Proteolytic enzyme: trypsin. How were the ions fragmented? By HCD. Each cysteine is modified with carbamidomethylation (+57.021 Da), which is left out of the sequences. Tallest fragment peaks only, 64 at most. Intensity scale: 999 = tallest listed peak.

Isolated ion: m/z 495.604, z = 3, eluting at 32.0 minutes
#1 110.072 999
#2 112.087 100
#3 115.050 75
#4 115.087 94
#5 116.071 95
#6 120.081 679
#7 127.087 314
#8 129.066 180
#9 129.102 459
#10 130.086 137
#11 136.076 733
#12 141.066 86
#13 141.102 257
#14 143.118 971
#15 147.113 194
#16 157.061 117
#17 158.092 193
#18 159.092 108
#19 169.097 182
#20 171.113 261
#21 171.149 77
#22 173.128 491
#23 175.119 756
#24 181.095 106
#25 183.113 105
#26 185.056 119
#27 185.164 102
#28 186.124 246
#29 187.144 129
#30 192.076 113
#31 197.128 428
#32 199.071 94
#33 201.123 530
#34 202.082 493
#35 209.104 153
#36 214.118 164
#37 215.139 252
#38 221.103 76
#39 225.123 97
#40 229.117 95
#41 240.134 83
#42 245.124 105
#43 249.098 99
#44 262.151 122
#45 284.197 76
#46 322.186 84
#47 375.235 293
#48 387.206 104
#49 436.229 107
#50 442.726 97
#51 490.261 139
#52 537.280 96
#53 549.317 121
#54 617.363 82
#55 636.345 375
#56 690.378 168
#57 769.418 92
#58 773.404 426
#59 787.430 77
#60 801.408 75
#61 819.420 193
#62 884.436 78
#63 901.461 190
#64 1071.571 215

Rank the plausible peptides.
#1 ISNVGLQHSLNFR 99%

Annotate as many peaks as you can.
immonium H: 110.072
y1: 175.119
immonium F: 120.081
b2: 201.123
a2: 173.128
y6: 773.404
y5: 636.345
y9: 1071.571
y1-NH3: 158.092
y7: 901.461
y4: 549.317
y3: 436.229
b2-H2O: 183.113
y6^2+: 387.206
immonium R-NH3: 112.087
y7-NH3^2+: 442.726
y2: 322.186
y7-NH3: 884.436

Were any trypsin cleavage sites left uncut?
Zero.

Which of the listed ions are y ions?
y1, y2, y3, y4, y5, y6, y7 and y9.

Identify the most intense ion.
That's immonium H at m/z 110.072, in other words the immonium ion of histidine.